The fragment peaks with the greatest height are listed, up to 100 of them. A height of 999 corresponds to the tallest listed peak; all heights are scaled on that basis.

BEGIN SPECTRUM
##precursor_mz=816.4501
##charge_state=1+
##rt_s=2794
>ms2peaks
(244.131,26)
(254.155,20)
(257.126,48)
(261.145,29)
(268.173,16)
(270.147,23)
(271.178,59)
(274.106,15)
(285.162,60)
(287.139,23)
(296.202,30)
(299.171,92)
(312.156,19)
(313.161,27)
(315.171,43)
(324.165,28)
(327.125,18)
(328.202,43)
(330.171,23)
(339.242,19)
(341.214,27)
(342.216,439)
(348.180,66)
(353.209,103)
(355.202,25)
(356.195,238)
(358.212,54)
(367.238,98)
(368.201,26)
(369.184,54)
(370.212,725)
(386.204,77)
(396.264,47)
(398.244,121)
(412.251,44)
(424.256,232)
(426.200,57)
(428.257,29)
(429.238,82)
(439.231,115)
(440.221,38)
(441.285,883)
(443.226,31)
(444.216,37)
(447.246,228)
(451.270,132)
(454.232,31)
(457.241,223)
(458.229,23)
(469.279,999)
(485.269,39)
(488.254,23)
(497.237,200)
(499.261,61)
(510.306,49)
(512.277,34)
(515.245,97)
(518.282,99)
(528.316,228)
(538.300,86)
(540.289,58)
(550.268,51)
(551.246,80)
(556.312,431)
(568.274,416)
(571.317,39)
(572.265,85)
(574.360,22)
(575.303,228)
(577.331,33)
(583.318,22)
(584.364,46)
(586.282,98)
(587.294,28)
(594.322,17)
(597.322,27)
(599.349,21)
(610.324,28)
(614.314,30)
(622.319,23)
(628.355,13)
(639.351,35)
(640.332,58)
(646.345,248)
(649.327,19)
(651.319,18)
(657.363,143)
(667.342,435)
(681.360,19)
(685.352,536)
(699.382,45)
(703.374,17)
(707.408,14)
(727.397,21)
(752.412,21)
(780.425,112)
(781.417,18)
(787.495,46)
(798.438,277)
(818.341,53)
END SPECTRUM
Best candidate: GLAGAVSEL
Confidence: confident
Modifications: none | Chemical formula: C35H61N9O13 | Calculated mass: 815.4389 Da | Matched intensity: 60% | Bond coverage: 7 of 8 | Precursor neutral mass: 815.443 Da | Order not shown by the fragments: G1-L2
Ions assigned: {"261.145": "y2", "271.178": "a4", "299.171": "b4", "315.171": "internal-GAVS", "330.171": "y3-H2O", "342.216": "a5", "348.180": "y3", "370.212": "b5", "429.238": "y4-H2O", "441.285": "a6", "447.246": "y4", "451.270": "b6-H2O", "469.279": "b6", "518.282": "y5", "528.316": "a7", "538.300": "b7-H2O", "556.312": "b7", "575.303": "y6", "646.345": "y7", "657.363": "a8", "667.342": "b8-H2O", "685.352": "b8", "798.438": "precursor-H2O"}

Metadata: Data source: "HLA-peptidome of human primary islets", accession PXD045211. Sample source (organism): Homo sapiens. Recorded for this sample: material: pancreatic islets; clinical group: non-diabetic donor; treatment: none (untreated); extract: HLA class I-bound peptides (W6/32 immunoprecipitation). Undigested sample; no protease applied. Data acquired on timsTOF SCP.